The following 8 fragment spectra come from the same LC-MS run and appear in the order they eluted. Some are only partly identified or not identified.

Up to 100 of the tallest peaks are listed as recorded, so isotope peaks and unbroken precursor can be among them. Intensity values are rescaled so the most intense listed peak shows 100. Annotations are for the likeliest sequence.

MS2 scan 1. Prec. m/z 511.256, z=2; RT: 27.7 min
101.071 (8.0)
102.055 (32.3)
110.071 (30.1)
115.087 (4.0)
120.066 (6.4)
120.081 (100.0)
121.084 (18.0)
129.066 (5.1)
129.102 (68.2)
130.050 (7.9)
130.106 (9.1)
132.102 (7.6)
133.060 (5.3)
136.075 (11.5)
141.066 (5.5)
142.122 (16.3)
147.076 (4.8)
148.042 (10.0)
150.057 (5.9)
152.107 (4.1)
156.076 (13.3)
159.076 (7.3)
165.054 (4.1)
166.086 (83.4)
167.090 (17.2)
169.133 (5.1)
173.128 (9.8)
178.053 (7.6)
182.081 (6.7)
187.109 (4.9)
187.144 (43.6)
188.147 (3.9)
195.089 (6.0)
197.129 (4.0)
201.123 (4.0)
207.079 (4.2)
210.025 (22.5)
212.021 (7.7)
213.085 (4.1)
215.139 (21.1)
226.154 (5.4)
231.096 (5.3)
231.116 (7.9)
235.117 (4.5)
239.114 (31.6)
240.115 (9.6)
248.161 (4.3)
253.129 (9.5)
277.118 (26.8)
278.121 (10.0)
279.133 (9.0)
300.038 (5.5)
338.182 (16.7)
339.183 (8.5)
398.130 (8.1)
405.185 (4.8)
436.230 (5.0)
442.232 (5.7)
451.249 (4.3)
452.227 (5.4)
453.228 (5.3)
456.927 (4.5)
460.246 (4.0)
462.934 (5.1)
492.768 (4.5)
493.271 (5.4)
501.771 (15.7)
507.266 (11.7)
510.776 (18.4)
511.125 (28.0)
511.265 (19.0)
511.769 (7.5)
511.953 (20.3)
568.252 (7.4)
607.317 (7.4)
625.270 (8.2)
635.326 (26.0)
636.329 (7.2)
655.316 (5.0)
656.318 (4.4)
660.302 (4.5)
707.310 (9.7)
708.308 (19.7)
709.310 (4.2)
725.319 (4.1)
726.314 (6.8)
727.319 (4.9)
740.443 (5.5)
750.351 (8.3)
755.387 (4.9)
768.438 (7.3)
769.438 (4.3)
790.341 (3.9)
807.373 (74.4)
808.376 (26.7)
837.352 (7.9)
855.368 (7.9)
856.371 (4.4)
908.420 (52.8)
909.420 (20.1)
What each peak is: 166.086 y1, 436.230 y3, 507.266 y4, 635.326 y5, 750.351 y6, 807.373 y7, 908.420 y8, 215.139 b2, 790.341 y7-17, 197.129 b2-18, 187.144 a2, 101.071 imm(Q), 120.081 imm(F), 121.084 imm(F) isotope, 167.090 y1 isotope, 188.147 a2 isotope, 636.329 y5 isotope, 808.376 y7 isotope, 909.420 y8 isotope
Hits:
1. ITGDQARNF [99%]

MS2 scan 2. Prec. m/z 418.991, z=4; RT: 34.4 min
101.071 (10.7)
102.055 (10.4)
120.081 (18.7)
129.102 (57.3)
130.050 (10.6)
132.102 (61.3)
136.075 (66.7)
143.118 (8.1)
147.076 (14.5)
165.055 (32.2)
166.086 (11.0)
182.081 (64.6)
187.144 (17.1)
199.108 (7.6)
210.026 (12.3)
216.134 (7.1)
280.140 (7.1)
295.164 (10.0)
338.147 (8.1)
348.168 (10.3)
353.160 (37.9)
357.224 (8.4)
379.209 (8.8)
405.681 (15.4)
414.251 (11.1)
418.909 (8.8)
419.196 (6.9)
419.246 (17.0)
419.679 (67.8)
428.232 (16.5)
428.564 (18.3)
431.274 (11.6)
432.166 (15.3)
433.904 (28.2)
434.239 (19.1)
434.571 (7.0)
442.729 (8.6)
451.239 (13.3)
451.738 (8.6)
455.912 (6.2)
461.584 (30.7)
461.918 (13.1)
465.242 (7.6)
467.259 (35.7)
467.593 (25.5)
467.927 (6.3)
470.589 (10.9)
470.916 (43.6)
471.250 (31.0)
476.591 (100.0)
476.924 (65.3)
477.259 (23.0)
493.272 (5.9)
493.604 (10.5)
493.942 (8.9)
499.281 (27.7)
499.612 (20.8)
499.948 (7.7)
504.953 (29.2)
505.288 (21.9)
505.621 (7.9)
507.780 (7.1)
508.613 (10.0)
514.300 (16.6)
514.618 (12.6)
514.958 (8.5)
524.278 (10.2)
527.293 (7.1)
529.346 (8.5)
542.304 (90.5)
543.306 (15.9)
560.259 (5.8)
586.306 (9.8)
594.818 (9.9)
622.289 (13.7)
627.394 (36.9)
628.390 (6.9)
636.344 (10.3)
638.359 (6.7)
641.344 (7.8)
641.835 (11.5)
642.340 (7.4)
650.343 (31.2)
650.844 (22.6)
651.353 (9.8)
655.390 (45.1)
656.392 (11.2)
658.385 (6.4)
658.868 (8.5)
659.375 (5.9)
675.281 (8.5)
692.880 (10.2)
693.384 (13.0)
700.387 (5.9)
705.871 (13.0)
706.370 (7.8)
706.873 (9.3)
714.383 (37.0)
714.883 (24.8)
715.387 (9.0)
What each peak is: no ion series assigned
Hits: no reliable match

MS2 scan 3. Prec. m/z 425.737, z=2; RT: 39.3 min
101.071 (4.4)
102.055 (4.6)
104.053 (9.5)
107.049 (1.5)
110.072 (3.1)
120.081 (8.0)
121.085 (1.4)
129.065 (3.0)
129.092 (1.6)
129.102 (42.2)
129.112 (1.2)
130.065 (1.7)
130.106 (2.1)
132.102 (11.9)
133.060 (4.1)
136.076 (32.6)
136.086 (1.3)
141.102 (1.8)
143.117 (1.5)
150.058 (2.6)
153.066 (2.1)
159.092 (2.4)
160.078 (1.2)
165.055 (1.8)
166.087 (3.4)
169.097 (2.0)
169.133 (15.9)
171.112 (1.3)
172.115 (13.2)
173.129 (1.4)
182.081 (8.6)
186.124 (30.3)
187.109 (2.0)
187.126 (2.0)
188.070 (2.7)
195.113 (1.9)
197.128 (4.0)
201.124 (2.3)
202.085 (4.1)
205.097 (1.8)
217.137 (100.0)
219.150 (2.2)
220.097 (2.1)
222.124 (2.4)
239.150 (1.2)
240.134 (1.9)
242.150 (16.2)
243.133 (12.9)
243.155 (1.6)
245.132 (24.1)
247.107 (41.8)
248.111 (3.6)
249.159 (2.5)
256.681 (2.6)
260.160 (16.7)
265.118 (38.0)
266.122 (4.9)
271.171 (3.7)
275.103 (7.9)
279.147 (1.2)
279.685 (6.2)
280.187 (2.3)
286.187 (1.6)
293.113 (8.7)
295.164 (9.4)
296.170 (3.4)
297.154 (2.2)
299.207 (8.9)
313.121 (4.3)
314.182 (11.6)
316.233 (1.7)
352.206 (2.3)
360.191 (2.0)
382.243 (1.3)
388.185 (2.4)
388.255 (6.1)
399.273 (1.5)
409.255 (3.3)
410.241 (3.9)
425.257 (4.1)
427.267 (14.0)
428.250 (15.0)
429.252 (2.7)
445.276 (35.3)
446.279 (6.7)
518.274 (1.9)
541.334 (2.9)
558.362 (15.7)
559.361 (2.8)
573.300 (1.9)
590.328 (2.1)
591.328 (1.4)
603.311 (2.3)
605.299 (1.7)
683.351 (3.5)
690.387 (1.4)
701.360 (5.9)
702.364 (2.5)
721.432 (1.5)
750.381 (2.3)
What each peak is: 132.102 y1, 260.160 y2, 388.255 y3, 445.276 y4, 558.362 y5, 279.685 y5^2, 721.432 y6, 293.113 b2, 360.191 b6^2, 242.150 y2-18, 243.133 y2-17, 427.267 y4-18, 428.250 y4-17, 541.334 y5-17, 271.171 y5-17^2, 275.103 b2-18, 388.185 b3-18, 573.300 b5-18, 701.360 b6-18, 102.055 a1, 265.118 a2, 299.207 internal LGK, 314.182 internal GKQ, 101.071 imm(Q), 136.076 imm(Y), 243.155 y2-18 isotope, 266.122 a2 isotope, 280.187 y5^2 isotope, 429.252 y4-17 isotope, 446.279 y4 isotope, 559.361 y5 isotope, 702.364 b6-18 isotope
Hits:
1. EYLGKQL [98%]
Protein: V-type proton ATPase subunit H (ATP6V1H, Q9UI12)
Location: 465-471

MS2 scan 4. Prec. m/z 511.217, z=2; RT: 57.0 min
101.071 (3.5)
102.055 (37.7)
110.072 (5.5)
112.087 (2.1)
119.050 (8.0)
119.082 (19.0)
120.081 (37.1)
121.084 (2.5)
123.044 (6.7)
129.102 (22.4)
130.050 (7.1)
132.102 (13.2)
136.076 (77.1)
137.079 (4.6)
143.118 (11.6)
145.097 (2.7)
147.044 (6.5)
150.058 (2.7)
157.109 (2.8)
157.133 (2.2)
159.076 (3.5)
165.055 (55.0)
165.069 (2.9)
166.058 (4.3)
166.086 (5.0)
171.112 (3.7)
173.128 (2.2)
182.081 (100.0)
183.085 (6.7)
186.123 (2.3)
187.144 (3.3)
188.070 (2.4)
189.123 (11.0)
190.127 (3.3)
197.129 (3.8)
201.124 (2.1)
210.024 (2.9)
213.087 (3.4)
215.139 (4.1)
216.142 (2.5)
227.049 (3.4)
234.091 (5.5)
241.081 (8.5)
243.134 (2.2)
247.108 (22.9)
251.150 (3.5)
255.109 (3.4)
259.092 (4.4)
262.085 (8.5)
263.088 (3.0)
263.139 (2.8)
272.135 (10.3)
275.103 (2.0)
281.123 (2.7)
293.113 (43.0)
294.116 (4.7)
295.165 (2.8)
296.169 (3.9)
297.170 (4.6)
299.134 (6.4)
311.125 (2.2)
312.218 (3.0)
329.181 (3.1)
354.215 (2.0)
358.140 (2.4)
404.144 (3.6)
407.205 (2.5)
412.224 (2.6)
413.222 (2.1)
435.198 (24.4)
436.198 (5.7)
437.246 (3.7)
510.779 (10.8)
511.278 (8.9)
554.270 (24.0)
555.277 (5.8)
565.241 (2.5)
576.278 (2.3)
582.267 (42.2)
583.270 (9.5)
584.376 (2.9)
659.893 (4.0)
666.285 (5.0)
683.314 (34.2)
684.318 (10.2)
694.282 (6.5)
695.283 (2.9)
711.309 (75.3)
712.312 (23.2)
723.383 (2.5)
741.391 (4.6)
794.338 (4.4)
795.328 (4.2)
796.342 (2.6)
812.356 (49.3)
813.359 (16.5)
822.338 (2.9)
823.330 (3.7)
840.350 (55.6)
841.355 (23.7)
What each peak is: 182.081 y1, 311.125 y2, 272.135 b2, 435.198 b3, 582.267 b4, 711.309 b5, 840.350 b6, 293.113 y2-18, 255.109 b2-17, 565.241 b4-17, 694.282 b5-17, 822.338 b6-18, 823.330 b6-17, 407.205 a3, 554.270 a4, 683.314 a5, 812.356 a6, 241.081 internal EE-18, 259.092 internal EE, 102.055 imm(E), 112.087 imm(R-17), 120.081 imm(F), 136.076 imm(Y), 121.084 imm(F) isotope, 137.079 imm(Y) isotope, 183.085 y1 isotope, 294.116 y2-18 isotope, 436.198 b3 isotope, 555.277 a4 isotope, 583.270 b4 isotope, 684.318 a5 isotope, 695.283 b5-17 isotope, 712.312 b5 isotope, 813.359 a6 isotope, 841.355 b6 isotope
Hits:
1. RDYFEEY [95%]
Protein: Heterogeneous nuclear ribonucleoproteins A2/B1 (HNRNPA2B1, P22626)
Location: 129-135

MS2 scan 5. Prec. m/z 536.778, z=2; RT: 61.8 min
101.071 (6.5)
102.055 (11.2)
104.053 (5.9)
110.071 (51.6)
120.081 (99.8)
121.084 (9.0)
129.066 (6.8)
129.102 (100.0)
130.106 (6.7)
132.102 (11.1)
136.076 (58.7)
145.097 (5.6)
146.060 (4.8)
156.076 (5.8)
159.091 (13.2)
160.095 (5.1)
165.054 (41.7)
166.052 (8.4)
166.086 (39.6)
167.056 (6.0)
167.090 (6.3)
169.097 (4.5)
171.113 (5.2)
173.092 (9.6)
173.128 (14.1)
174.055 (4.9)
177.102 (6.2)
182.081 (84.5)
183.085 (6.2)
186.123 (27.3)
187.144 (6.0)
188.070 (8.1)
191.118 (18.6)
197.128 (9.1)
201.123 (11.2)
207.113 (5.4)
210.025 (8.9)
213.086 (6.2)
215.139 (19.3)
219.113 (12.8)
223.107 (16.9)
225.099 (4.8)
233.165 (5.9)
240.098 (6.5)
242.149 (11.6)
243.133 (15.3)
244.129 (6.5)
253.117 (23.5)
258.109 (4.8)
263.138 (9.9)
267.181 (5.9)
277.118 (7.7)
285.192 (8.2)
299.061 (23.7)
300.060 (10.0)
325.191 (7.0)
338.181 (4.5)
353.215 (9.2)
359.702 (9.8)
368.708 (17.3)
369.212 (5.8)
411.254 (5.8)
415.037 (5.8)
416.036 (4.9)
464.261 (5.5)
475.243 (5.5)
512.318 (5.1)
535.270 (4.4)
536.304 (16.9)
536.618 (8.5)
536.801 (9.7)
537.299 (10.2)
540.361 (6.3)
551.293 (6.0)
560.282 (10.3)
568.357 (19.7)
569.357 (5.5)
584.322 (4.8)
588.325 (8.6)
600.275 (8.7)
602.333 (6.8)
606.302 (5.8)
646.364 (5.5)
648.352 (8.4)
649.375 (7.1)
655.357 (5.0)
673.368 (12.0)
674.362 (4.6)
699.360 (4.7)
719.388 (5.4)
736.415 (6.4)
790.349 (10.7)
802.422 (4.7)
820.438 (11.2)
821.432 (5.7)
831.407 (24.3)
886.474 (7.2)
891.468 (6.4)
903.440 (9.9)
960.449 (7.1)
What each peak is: 182.081 y1, 253.117 y2, 219.113 b2, 648.352 b6, 820.438 b8, 891.468 b9, 802.422 b8-18, 191.118 a2, 244.129 internal TAA, 104.053 imm(M), 120.081 imm(F), 136.076 imm(Y), 121.084 imm(F) isotope, 183.085 y1 isotope
Hits:
1. FAGKMITAAY [90%]
Protein: RNA-binding protein 39 (RBM39, Q14498)
Location: 496-505
Another precursor seems to contribute: GKVNIHSIGF/2 at m/z 536.30, with 166.086 y1, 186.123 b2, 223.107 y2, 285.192 b3, 512.318 b5, 560.282 y5, 649.375 b6, 673.368 y6, 886.474 y8

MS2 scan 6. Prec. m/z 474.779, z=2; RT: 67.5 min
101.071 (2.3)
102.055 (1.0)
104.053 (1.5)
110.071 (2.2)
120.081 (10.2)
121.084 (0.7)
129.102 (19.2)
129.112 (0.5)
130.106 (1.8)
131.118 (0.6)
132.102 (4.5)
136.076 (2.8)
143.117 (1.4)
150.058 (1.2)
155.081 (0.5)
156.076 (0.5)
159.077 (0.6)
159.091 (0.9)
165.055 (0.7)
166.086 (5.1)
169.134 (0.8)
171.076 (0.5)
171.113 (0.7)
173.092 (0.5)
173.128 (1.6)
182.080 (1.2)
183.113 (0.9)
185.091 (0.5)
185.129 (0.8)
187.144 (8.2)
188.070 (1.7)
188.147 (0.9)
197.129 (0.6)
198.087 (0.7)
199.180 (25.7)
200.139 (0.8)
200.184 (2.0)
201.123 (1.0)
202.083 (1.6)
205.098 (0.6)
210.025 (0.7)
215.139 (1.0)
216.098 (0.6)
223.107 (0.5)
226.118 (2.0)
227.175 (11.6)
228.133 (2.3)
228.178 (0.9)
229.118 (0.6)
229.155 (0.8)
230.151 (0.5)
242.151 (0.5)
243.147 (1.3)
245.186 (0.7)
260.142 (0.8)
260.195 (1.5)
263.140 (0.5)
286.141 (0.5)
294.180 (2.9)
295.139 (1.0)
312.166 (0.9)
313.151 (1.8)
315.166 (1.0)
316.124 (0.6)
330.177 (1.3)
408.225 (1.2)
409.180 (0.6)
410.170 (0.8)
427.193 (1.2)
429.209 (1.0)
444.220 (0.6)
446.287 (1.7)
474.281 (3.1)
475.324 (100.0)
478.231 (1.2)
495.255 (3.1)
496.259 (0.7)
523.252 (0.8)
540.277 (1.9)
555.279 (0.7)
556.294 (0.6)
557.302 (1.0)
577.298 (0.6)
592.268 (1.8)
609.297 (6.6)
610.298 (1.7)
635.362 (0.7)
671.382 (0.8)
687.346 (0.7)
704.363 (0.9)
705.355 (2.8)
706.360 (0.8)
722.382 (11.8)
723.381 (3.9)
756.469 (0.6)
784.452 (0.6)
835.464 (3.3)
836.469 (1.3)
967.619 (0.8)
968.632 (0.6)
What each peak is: 166.086 y1, 294.180 y2, 408.225 y3, 495.255 y4, 609.297 y5, 722.382 y6, 835.464 y7, 227.175 b2, 478.231 y4-17, 592.268 y5-17, 705.355 y6-17, 199.180 a2, 200.139 internal LN-28, 202.083 internal NS, 228.133 internal LN, 243.147 internal NK, 312.166 internal SNK-18, 315.166 internal LNS, 316.124 internal NSN, 330.177 internal SNK, 429.209 internal LNSN, 444.220 internal NSNK, 120.081 imm(F), 121.084 imm(F) isotope, 200.184 a2 isotope, 228.178 b2 isotope, 496.259 y4 isotope, 610.298 y5 isotope, 706.360 y6-17 isotope, 723.381 y6 isotope, 836.469 y7 isotope
Hits:
1. LLLNSNKF [99%]
Protein: Leucine-rich repeat LGI family member 3 (LGI3, Q8N145)
Location: 93-100

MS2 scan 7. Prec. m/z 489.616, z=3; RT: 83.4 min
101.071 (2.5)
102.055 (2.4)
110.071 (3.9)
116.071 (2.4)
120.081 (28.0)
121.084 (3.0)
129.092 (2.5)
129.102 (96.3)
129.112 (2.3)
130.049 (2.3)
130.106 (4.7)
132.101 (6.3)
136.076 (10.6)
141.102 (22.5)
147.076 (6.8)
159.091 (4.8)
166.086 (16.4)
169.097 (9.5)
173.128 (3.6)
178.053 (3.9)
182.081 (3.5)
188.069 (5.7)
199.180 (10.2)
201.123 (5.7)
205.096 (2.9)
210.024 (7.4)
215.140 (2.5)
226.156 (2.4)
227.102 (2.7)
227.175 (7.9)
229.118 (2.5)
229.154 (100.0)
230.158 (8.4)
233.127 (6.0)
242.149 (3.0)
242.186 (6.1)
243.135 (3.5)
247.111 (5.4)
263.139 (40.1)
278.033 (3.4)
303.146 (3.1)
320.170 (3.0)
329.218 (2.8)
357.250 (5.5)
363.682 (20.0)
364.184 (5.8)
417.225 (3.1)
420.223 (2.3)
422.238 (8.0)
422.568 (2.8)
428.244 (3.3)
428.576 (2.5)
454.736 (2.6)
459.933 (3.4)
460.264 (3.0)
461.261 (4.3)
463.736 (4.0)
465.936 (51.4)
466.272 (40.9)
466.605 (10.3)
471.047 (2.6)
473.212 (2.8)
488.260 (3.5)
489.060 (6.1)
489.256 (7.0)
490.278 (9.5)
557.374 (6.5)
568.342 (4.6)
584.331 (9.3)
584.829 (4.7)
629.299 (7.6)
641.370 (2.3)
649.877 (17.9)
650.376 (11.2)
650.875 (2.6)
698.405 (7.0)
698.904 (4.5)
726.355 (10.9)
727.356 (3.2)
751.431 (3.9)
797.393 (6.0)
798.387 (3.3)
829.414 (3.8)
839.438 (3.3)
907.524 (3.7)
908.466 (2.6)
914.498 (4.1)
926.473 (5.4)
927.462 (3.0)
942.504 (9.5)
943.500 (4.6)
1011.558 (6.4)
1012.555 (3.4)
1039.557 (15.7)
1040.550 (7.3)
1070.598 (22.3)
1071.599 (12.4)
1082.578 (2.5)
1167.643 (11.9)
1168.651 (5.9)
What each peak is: 132.101 y1, 229.154 y2, 357.250 y3, 557.374 y5, 568.342 y10^2, 649.877 y11^2, 698.405 y12^2, 465.936 y12^3, 169.097 b2, 797.393 b7, 641.370 y11-17^2, 141.102 a2, 329.218 internal SLK, 417.225 internal PYR, 726.355 internal PYRPPD, 129.112 imm(R), 136.076 imm(Y), 230.158 y2 isotope, 466.272 y12^3 isotope, 466.605 y12^3 2nd isotope, 650.376 y11^2 isotope, 650.875 y11^2 2nd isotope, 698.904 y12^2 isotope, 727.356 internal PYRPPD isotope
Hits:
1. APYRPPDISLKPL [99%]
Protein: Protein TANC2 (TANC2, Q9HCD6)
Location: 316-328

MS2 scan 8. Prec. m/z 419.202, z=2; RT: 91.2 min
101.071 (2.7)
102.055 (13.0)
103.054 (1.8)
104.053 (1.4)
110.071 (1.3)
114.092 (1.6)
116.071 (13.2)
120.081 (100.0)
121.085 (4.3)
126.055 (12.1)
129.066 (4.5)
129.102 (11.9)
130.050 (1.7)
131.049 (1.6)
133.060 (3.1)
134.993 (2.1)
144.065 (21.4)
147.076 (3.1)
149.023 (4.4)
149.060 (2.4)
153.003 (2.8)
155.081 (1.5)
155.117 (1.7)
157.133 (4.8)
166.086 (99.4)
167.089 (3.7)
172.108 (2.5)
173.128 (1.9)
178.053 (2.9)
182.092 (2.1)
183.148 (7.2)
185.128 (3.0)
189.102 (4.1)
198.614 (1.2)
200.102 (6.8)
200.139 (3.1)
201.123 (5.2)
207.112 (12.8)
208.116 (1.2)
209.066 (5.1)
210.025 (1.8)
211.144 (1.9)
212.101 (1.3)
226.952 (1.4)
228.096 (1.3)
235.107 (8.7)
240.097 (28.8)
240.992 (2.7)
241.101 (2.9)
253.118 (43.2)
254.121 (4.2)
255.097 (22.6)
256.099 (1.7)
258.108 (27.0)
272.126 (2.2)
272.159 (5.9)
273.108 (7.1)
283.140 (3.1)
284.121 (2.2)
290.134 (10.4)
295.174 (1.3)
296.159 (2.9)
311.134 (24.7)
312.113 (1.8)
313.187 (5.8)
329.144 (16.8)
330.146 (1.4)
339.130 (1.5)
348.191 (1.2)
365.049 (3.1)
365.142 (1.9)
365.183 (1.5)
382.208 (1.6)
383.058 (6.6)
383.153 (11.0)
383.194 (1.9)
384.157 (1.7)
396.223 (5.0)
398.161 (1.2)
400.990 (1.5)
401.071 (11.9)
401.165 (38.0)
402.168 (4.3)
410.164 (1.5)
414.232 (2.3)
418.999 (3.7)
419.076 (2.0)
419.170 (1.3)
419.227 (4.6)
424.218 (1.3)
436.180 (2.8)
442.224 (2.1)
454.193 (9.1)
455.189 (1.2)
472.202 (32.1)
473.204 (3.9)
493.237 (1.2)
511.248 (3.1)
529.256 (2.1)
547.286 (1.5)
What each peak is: 166.086 y1, 253.118 y2, 144.065 b1, 273.108 b2, 401.165 b3, 472.202 b4, 235.107 y2-18, 348.191 y3-18, 419.227 y4-18, 547.286 y5-18, 255.097 b2-18, 383.153 b3-18, 454.193 b4-18, 116.071 a1, 157.133 internal AI-28, 172.108 internal QA-28, 173.128 internal IS-28, 185.128 internal AI, 200.102 internal QA, 201.123 internal IS, 240.097 internal EQ-18, 258.108 internal EQ, 272.159 internal AIS, 311.134 internal EQA-18, 313.187 internal QAI, 329.144 internal EQA, 101.071 imm(Q), 102.055 imm(E), 120.081 imm(F), 121.085 imm(F) isotope, 167.089 y1 isotope, 241.101 internal EQ-18 isotope, 254.121 y2 isotope, 256.099 b2-18 isotope, 330.146 internal EQA isotope, 384.157 b3-18 isotope, 402.168 b3 isotope, 473.204 b4 isotope
Hits:
1. (ac)-TEQAISF [95%]
Protein: ADP/ATP translocase 3 (SLC25A6, P12236)
Location: 2-8

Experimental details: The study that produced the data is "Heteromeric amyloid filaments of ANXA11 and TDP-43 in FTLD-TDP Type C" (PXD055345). The sample was taken from Homo sapiens. The sample: material: prefrontal cortex, sarkosyl-insoluble filament extract; clinical group: FTLD-TDP type C; extract: sarkosyl-insoluble, chymotrypsin digest; fraction: 1. Peptides were produced with chymotrypsin as the protease. The mass spectrometer used was Q Exactive Plus, with HCD as the fragmentation method.